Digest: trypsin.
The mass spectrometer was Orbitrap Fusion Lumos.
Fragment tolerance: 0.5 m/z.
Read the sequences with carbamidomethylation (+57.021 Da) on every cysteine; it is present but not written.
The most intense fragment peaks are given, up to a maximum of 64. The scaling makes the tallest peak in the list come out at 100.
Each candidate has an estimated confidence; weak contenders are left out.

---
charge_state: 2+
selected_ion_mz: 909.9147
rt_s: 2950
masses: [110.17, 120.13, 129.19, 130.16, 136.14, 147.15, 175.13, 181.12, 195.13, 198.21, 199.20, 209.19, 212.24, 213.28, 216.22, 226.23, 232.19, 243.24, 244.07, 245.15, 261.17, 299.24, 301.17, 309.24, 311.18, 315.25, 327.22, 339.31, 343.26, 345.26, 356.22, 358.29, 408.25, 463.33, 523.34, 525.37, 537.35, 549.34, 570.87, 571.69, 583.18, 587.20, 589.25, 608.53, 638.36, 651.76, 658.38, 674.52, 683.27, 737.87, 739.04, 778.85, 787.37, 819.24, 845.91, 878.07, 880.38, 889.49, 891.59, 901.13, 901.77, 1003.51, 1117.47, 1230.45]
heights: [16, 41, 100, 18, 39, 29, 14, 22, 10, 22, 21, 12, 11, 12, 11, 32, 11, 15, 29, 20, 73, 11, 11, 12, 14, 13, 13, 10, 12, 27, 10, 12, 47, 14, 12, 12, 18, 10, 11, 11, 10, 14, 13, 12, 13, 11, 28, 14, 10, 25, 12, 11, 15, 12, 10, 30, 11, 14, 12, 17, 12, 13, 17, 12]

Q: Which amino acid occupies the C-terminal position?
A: Lysine (K)

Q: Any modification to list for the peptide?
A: Yes. Present: oxidation on M5.

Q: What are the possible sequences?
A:
1. KSEPM(+15.99)LNDTESYFNK 99%

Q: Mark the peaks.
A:
mz,ion
120.13,immonium F
129.19,y1-H2O+
136.14,immonium Y
147.15,y1+
198.21,b2-H2O+
216.22,b2+
243.24,y2-H2O+
261.17,y2+
327.22,b3-H2O+
345.26,b3+
408.25,y3+
589.25,b5+
658.38,y5+
737.87,y12++
787.37,y6+
845.91,y14++
901.13,precursor-H2O++
1003.51,y8+
1117.47,y9+
1230.45,y10+ or b11-H2O+

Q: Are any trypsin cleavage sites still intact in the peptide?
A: 1, after K1.

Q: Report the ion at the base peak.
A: m/z 129.19 is identified as y1-H2O+, representing the last residue (K), charge 1+ after loss of water.

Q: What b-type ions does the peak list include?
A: b2, b3 and b5.